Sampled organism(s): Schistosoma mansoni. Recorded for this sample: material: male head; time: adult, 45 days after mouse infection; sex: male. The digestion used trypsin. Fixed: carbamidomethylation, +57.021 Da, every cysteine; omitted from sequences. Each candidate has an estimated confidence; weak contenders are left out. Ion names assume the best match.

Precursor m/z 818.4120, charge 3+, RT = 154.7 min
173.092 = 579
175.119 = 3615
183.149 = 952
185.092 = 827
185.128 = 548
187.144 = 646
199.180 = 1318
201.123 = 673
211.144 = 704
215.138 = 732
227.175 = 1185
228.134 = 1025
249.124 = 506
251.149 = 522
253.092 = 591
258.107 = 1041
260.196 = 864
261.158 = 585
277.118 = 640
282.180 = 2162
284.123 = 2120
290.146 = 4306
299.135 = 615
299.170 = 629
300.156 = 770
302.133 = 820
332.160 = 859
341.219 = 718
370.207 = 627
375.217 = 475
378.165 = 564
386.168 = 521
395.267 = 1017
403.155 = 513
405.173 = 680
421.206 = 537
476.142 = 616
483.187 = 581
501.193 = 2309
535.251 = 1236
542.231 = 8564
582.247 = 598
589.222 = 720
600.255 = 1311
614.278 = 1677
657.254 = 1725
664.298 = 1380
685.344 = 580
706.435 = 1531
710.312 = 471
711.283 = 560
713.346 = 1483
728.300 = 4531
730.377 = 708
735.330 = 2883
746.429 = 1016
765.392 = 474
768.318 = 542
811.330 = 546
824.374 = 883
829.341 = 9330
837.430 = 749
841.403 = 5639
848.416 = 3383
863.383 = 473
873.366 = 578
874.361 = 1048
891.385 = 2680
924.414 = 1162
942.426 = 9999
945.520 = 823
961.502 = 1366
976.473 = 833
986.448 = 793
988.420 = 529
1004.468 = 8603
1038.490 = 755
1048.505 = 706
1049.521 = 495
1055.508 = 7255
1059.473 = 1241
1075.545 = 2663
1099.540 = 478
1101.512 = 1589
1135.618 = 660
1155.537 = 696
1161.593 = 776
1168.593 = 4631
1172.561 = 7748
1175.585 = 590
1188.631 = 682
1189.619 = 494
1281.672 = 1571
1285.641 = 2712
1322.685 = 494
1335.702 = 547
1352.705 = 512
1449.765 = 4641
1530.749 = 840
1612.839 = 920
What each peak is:
  175.119 y1 +R
  290.146 y2 +D
  405.173 y3 +D
  542.231 y4 +H
  657.254 y5 +D
  728.300 y6 +A
  829.341 y7 +T
  942.426 y8 +L
  1055.508 y9 +I
  1168.593 y10 +L
  1281.672 y11 +L
  1352.705 y12 +A
  1449.765 y13 +P
  1612.839 y14 +Y
  211.144 b2 +IP
  614.278 b6
  713.346 b7 +V
  841.403 b8 +Q
  1004.468 b9 +Y
  1101.512 b10 +P
  1172.561 b11 +A
  1285.641 b12 +L
  811.330 y7-H2O
  924.414 y8-H2O
  1038.490 y9-NH3
  824.374 b8-NH3
  986.448 b9-H2O
  1155.537 b11-NH3
  183.149 a2
  976.473 a9
  173.092 internal-TA
  185.092 internal-PS
  185.128 internal-AL
  187.144 internal-LT-CO
  199.180 internal-LL-CO
  215.138 internal-LT
  227.175 internal-LL
  228.134 internal-VQ
  253.092 internal-DH
  282.180 internal-PAL
  284.123 internal-SDV-H2O
  299.135 internal-PSN
  302.133 internal-SDV
  332.160 internal-YPA
  386.168 internal-PSNS
  395.267 internal-PALL
  501.193 internal-PSNSD
Best candidate: IPSNSDVQYPALLILTADHDDR (confident)
Modifications: none
Elemental formula: C107H169N29O37
Calculated mass: 2452.2234 Da
Error: -3.8 ppm
Explained intensity: 71%
Bond coverage: 17 of 21
Taxon: Schistosoma mansoni
Observed mass: 2452.214 Da